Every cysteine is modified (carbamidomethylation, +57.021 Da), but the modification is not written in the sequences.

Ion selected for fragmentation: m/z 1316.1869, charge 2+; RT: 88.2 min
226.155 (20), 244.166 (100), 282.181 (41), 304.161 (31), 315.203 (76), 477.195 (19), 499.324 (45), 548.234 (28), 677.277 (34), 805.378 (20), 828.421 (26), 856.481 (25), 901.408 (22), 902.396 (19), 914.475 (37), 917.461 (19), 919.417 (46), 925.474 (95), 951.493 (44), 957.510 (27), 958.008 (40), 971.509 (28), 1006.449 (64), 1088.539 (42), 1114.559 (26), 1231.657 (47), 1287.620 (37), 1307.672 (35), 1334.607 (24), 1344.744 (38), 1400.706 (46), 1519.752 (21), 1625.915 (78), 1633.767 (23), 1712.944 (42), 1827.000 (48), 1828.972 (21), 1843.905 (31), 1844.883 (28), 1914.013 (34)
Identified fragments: y2 +PK 244.17 | y3 +A 315.20 | y5 +AI 499.32 | y8 +ELD 856.48 | y9 +D 971.51 | y11 +FI 1231.66 | y12 +I 1344.74 | y15 +PAI 1625.92 | y16 +S 1712.94 | y17 +N 1827.00 | b4 477.20 | b5 +A 548.23 | b6 +E 677.28 | b7 +K 805.38 | b8 +N 919.42 | b9 +S 1006.45 | b12 +PAI 1287.62 | b13 +I 1400.71 | y2-H2O 226.16 | b8-H2O 901.41 | b8-NH3 902.40 | parent-NH3²⁺ 1307.67 | int PAI 282.18
Call: AFEEAEKNSPAIIFIDELDAIAPK
Certainty: very high
Could also be: none in contention
Modified residues: none
Chemical formula: C120H187N27O39
Calculated mass: 2630.3479 Da
Error: +4.3 ppm
Matched intensity: 63%
Cleavages seen: 13 of 23
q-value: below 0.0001
Taxon: Nasonia vitripennis
Order not shown by the fragments: A1-E4, P10-I12, F14-I15, E17-D19, A20-I21, P23-K24

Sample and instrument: This one is from Nasonia vitripennis. Proteins were cut into peptides with trypsin. Note that the instrument was Q Exactive HF.